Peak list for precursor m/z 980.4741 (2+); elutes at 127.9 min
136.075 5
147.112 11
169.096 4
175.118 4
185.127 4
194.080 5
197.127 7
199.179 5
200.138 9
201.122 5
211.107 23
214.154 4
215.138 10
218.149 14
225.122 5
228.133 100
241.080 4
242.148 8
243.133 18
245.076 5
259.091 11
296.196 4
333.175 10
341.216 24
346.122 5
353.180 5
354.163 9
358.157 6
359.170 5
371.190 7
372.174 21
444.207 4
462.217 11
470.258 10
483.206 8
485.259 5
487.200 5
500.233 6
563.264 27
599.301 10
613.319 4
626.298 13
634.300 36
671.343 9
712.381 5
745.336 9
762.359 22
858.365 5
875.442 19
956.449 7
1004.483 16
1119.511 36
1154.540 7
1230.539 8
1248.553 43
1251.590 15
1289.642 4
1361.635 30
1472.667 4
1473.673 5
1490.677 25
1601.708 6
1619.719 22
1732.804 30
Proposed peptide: VQLEELEDELQATEDAK
Confidence: 0.99
PTMs: none
Chemical formula: C82H134N20O35
Precursor mass error: +0.8 ppm
Matched intensity: 87%
Bond coverage: 15 of 16
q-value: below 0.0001
Observed mass: 1958.934 Da
Order not shown by the fragments: V1-Q2
Peak annotations:
136.075 5 ?
147.112 11 y1
169.096 4 ?
175.118 4 ?
185.127 4 ?
194.080 5 ?
197.127 7 ?
199.179 5 ?
200.138 9 a2
201.122 5 y2-NH3
211.107 23 b2-NH3
214.154 4 QL-CO internal
215.138 10 LE-CO internal
218.149 14 y2
225.122 5 LE-H2O internal
228.133 100 b2
241.080 4 EE-H2O internal
242.148 8 QL internal
243.133 18 LE internal
245.076 5 ED internal
259.091 11 EE internal
296.196 4 ?
333.175 10 y3
341.216 24 b3
346.122 5 TED internal
353.180 5 QLE-H2O internal
354.163 9 LEE-H2O internal
358.157 6 LED internal
359.170 5 ?
371.190 7 QLE internal
372.174 21 LEE internal
444.207 4 y4-H2O
462.217 11 y4
470.258 10 b4
483.206 8 ?
485.259 5 LEEL internal
487.200 5 ELED internal
500.233 6 QLEE internal
563.264 27 y5
599.301 10 b5
613.319 4 ?
626.298 13 ?
634.300 36 y6
671.343 9 ?
712.381 5 b6
745.336 9 y7-NH3
762.359 22 y7
858.365 5 ?
875.442 19 y8
956.449 7 b8
1004.483 16 y9
1119.511 36 y10
1154.540 7 ?
1230.539 8 y11-H2O
1248.553 43 y11
1251.590 15 ?
1289.642 4 ?
1361.635 30 y12
1472.667 4 y13-H2O
1473.673 5 y13-H2O 13C
1490.677 25 y13
1601.708 6 y14-H2O
1619.719 22 y14
1732.804 30 y15

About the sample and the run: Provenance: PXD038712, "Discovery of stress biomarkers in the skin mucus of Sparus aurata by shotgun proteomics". Taxon: Sparus aurata. Sample conditions: material: skin mucus; treatment: hypoxia. Peptides were generated by digestion with trypsin. The mass spectrometer used for acquisition was Q Exactive.